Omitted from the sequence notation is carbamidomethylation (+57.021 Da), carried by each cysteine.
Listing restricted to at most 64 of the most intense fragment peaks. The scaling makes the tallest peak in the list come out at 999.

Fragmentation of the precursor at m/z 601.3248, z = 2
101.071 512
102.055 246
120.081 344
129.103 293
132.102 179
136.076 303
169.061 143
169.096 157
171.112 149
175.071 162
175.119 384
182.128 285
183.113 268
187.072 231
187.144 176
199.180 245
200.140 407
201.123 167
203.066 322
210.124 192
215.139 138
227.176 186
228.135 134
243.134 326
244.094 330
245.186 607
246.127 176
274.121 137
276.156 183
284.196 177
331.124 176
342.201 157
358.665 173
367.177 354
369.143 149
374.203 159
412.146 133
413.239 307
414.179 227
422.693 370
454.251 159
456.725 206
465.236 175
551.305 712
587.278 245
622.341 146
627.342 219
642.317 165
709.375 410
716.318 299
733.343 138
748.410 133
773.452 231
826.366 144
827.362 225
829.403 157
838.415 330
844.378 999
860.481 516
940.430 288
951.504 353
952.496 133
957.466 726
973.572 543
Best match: SDQKQEQLLL - 99%
Elemental formula: C51H88N14O19; Calculated mass: 1200.6350 Da; Precursor mass error: +0.0 ppm; Intensity explained: 34%; Bonds covered: 7 of 9; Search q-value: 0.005; Source protein: Signal transducer and activator of transcription 1-alpha/beta (STAT1, P42224); Taxon: Homo sapiens; Observed mass: 1200.635 Da; Specificity: one end was not made by the enzyme; Residues whose order the peaks leave open: S1-D2, K4-Q5
Fragment ions: 132.102 y1, 245.186 y2, 203.066 b2, 331.124 b3, 587.278 b5, 716.318 b6, 358.665 b6++, 844.378 b7, 422.693 b7++, 957.466 b8, 227.176 y2-H2O, 826.366 b7-H2O, 414.179 b7-NH3++, 940.430 b8-NH3, 175.071 a2, 101.071 immonium Q, 102.055 immonium E

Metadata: Protease used: trypsin. Data were collected with HCD fragmentation on Q Exactive.